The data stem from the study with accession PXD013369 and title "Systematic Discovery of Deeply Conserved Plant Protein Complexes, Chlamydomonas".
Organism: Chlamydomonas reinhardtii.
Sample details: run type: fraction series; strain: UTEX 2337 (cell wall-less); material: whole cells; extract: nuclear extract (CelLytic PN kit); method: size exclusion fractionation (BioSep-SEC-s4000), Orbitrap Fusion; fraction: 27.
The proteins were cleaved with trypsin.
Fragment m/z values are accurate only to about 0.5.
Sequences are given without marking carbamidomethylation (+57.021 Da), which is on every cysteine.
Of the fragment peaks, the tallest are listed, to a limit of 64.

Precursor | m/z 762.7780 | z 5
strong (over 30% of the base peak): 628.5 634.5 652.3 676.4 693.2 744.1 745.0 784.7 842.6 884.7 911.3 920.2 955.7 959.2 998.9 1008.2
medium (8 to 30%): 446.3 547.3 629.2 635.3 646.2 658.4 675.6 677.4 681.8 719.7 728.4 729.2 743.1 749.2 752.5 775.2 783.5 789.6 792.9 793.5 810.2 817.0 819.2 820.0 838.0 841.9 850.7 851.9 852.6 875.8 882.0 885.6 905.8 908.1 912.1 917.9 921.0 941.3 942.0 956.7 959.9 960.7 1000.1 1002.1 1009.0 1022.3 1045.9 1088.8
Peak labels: 446.3 = y4; 547.3 = y5 +T; 676.4 = y6 +E; 789.6 = y7 +L; 884.7 = y16++; 955.7 = y18++ +AA; 998.9 = y19++ +S; 628.5 = b12++; 693.2 = b13++ +E; 728.4 = b14++ +A; 792.9 = b15++ +E; 634.5 = b18+++ +DNS; 1022.3 = b20++ +AA; 1008.2 = b29+++; 677.4 = y6 iso1
Sequence: HLVIPHLGASTEEAEDNSAAMAADTVKDFLETGTIR
Posterior probability: 90%
Alternatives: none in contention
PTMs: none | Calculated monoisotopic mass: 3808.8578 Da | Precursor mass error: -1.1 ppm | Explained intensity: 32% | From protein: Phosphoglycerate dehydrogenase (CHLRE_07g344550v5, A0A2K3DKU5) | Location: 366-401 | Organism: Chlamydomonas reinhardtii | Stretches of unproven order: H1-E12, D16-N17, M21-F29, G33-R36